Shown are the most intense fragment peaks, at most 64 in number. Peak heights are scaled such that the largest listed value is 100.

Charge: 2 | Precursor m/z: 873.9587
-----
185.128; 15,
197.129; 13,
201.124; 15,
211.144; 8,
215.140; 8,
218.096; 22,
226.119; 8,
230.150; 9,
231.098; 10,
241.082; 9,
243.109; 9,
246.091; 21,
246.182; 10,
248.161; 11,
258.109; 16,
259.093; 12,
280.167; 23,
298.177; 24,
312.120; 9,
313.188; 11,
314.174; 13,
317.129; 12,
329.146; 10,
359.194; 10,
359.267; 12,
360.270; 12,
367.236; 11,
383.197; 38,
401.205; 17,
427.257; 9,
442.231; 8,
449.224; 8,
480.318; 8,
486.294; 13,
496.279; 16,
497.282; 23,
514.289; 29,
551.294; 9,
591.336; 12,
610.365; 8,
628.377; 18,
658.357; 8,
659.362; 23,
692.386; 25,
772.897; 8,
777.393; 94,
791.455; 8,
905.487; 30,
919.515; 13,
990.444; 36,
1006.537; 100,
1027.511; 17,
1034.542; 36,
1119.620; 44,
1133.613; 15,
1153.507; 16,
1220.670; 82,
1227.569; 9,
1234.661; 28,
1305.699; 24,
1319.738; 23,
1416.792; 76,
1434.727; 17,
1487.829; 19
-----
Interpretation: ALQEATVDQVTTLETK [0.99]
Monoisotopic mass: 1745.9047 Da
Backbone bonds with an ion: 11 of 15
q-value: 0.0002
From protein: Protein SGM1 (SGM1, P47166)
Residues: 292-307
Taxon: Saccharomyces cerevisiae
Measured neutral mass: 1745.903 Da
Ion assignments:
-----
185.128; 15 = b2,
197.129; 13 = n/a,
201.124; 15 = n/a,
211.144; 8 = n/a,
215.140; 8 = n/a,
218.096; 22 = n/a,
226.119; 8 = n/a,
230.150; 9 = y2-H2O,
231.098; 10 = n/a,
241.082; 9 = n/a,
243.109; 9 = n/a,
246.091; 21 = n/a,
246.182; 10 = n/a,
248.161; 11 = y2,
258.109; 16 = n/a,
259.093; 12 = n/a,
280.167; 23 = n/a,
298.177; 24 = n/a,
312.120; 9 = n/a,
313.188; 11 = b3,
314.174; 13 = n/a,
317.129; 12 = n/a,
329.146; 10 = n/a,
359.194; 10 = y3-H2O,
359.267; 12 = n/a,
360.270; 12 = n/a,
367.236; 11 = n/a,
383.197; 38 = n/a,
401.205; 17 = n/a,
427.257; 9 = n/a,
442.231; 8 = b4,
449.224; 8 = n/a,
480.318; 8 = n/a,
486.294; 13 = n/a,
496.279; 16 = n/a,
497.282; 23 = n/a,
514.289; 29 = n/a,
551.294; 9 = n/a,
591.336; 12 = y5,
610.365; 8 = n/a,
628.377; 18 = n/a,
658.357; 8 = n/a,
659.362; 23 = n/a,
692.386; 25 = y6,
772.897; 8 = y14-H2O(2+),
777.393; 94 = n/a,
791.455; 8 = y7,
905.487; 30 = n/a,
919.515; 13 = y8,
990.444; 36 = n/a,
1006.537; 100 = n/a,
1027.511; 17 = n/a,
1034.542; 36 = y9,
1119.620; 44 = n/a,
1133.613; 15 = y10,
1153.507; 16 = n/a,
1220.670; 82 = n/a,
1227.569; 9 = n/a,
1234.661; 28 = y11,
1305.699; 24 = y12,
1319.738; 23 = n/a,
1416.792; 76 = n/a,
1434.727; 17 = y13,
1487.829; 19 = n/a
-----

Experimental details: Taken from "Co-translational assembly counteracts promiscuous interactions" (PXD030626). This sample is of Saccharomyces cerevisiae origin. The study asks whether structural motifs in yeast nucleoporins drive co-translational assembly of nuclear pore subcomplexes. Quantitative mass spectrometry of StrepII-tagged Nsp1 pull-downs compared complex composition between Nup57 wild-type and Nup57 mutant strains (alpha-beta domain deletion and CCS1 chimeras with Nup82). Proteins were digested with trypsin. The data come from Orbitrap Fusion Lumos. Note that fragments of known charge are reported as if singly charged.